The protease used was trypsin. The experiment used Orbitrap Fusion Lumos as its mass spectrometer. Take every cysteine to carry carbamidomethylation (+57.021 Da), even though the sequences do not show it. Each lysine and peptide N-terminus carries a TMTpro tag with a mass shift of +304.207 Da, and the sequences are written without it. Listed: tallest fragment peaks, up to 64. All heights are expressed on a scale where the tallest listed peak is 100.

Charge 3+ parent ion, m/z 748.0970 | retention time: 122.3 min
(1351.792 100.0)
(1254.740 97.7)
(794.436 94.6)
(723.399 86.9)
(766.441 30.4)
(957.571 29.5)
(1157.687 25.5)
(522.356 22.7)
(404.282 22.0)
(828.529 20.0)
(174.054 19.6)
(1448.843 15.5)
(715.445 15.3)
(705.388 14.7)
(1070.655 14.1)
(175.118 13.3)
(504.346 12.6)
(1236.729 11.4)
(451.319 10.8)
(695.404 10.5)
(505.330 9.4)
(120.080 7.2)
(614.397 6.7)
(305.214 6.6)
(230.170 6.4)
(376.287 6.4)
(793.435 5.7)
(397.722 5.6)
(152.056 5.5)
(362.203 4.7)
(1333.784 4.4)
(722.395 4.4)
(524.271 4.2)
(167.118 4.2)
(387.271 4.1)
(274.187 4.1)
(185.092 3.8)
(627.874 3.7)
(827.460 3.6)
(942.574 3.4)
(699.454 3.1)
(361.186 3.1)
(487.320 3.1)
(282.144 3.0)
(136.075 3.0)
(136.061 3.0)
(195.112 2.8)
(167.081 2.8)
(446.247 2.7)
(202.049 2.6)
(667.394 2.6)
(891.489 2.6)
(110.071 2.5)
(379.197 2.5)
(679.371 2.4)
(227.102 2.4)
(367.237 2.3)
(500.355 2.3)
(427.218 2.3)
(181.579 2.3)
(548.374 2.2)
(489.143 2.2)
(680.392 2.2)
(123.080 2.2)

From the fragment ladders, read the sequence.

Converting the precursor at m/z 748.0970 (3+) to neutral mass gives 2241.269 Da.

y series | from C-terminus | start H2O + H+ (19.018):
y1 175.118: +156.100 = R
y2 274.187: +99.069 = V
y3 387.271: +113.084 = L/I
y4 500.355: +113.084 = L/I
y5 614.397: +114.042 = N
y6 715.445: +101.048 = T
y7 828.529: +113.084 = L/I
y8 957.571: +129.042 = E
y9 1070.655: +113.084 = L/I
y10 1157.687: +87.032 = S
y11 1254.740: +97.053 = P
y12 1351.792: +97.052 = P
y13 1448.843: +97.051 = P
MH+ - last y ion: 793.43 = a gap that this step does not resolve

b ladder, starting at 1.007 for a proton, read from the N-terminus:
b1 404.282: +403.275 = V with the terminal +304.21
b2 505.330: +101.048 = T
b? 723.399: +218.069 = perhaps A + M(+15.99), or M + S (order unknown)
b? 794.436: +71.037 = A
b? 891.489: +97.053 = P

Sequence with mass gaps: VT{218.069}APPPSLELTNLLVR. Any L could be I.

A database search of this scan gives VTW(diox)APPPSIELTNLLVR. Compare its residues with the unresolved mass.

The gap of 218.069 is W(diox), calculated 218.069.
The peptide's calculated mass is 2241.269 Da.

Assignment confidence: very likely, 90%
Ion assignments: int PS-H2O = 167.08, int PP-CO = 167.12, y1 = 175.12, int PS = 185.09, int PP = 195.11, y2 = 274.19, int PPS = 282.14, cleaved tag = 305.21, a1 = 376.29, int PPPS = 379.20, y3 = 387.27, b1 = 404.28, int PSIE = 427.22, b2-H2O = 487.32, y4 = 500.36, b2 = 505.33, int PPSIE = 524.27, y5 = 614.40, y11++ = 627.87, y12-H2O++ = 667.39, a3 = 695.40, b3-H2O = 705.39, y6 = 715.45, b3 = 723.40, a4 = 766.44, b4 = 794.44, y7 = 828.53, b5 = 891.49, y8 = 957.57, y9 = 1070.66, y10 = 1157.69, y11-H2O = 1236.73, y11 = 1254.74, y12-H2O = 1333.78, y12 = 1351.79, y13 = 1448.84